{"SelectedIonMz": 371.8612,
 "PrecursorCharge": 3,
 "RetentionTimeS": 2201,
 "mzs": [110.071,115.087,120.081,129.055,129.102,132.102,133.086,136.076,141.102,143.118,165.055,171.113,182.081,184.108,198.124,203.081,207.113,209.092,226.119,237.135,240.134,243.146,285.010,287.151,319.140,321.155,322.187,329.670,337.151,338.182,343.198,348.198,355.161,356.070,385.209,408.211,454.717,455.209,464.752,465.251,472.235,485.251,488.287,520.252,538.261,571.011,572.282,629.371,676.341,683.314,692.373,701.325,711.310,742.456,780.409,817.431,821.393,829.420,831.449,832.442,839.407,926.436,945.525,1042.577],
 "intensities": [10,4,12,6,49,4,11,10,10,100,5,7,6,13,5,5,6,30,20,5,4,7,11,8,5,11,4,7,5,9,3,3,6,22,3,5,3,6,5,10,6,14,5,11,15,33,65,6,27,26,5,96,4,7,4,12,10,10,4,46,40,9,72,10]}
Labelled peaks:
- 182.081: y1 +Y
- 338.182: y2 +R
- 485.251: y3 +F
- 572.282: y4 +S
- 701.325: y5 +E
- 829.420: y6 +K
- 472.235: y7++ +N
- 171.113: b2 +GL
- 321.155: y2-NH3
- 683.314: y5-H2O
- 926.436: y7-NH3
- 198.124: b4-H2O++
- 143.118: a2
- 520.252: int(ESFR)
- 120.081: imm(F)
- 136.076: imm(Y)
Candidate: GLNKESFRY [99%]
Modified residues: none | Elemental formula: C50H76N14O15 | Precursor error: +0.3 ppm | Share of listed intensity explained: 40% | Backbone bonds with an ion: 7 of 8 | From protein: Lysine-specific demethylase 9 (RSBN1, Q5VWQ0) | Organism: Homo sapiens | Order taken from the database: G1-L2

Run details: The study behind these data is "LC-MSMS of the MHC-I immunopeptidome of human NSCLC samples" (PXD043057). The sample originates from Homo sapiens. Conditions of this sample: material: lung tumor tissue; clinical group: non-small cell lung carcinoma; extract: MHC class I immunoprecipitation (W6/32), eluted peptides. Prep note: protease digestion skipped. Source instrument: orbitrap.